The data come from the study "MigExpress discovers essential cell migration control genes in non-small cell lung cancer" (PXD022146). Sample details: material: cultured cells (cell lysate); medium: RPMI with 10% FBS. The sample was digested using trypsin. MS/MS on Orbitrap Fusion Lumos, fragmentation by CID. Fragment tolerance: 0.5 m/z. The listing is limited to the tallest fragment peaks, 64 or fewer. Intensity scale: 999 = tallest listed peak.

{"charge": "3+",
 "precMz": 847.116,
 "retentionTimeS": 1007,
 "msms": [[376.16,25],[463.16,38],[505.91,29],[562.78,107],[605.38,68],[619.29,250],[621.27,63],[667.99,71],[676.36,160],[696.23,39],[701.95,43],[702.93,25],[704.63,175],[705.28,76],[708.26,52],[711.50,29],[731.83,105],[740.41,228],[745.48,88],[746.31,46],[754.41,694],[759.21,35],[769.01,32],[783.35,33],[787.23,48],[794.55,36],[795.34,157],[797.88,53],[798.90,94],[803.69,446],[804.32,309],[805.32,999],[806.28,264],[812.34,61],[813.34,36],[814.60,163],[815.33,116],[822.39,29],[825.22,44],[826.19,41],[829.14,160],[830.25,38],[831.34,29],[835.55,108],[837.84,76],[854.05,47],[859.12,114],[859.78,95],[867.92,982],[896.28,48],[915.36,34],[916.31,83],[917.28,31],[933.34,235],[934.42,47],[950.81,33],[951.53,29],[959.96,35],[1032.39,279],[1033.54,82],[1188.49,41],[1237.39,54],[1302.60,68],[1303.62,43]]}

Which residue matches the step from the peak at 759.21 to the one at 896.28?
Gap of 137.07 observed, consistent with residue mass 137.06 for histidine (H).

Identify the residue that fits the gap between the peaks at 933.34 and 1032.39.
The difference is 99.05, which corresponds to valine (V), residue mass 99.07.

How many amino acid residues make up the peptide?
Length: 20 residues.

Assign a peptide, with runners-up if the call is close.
{"[+229.1629]-EQNTGHNNINGVVQPSGTSK[+229.1629]": "very high, 99%"}

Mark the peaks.
805.32: y(6)+, 867.92: b(14)++, 754.41: b(12)++, 803.69: b(13)++, 1032.39: y(8)+, 806.28: y(6)+ 13C, 619.29: b(9)++, 933.34: y(7)+, 704.63: b(11)++, 676.36: b(10)++, 795.34: b(13)-NH3++ or b(13)-H2O++, 562.78: b(8)++, 745.48: b(12)-H2O++, 916.31: b(15)++ or y(7)-NH3+, 1033.54: y(8)+ 13C, 1302.60: y(11)+, 621.27: y(4)+, 1237.39: b(9)+, 787.23: y(6)-H2O+, 896.28: b(6)+, 934.42: y(7)+ 13C, 1303.62: y(11)+ 13C, 1188.49: y(10)+, 463.16: y(2)+, 959.96: b(16)++, 759.21: b(5)+, 915.36: y(7)-H2O+, 822.39: y(14)++, 376.16: y(1)+

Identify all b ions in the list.
b5, b6, b8, b9, b10, b11, b12, b13, b14 and b16.

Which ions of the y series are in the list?
y1, y2, y4, y6, y7, y8, y10, y11 and y14.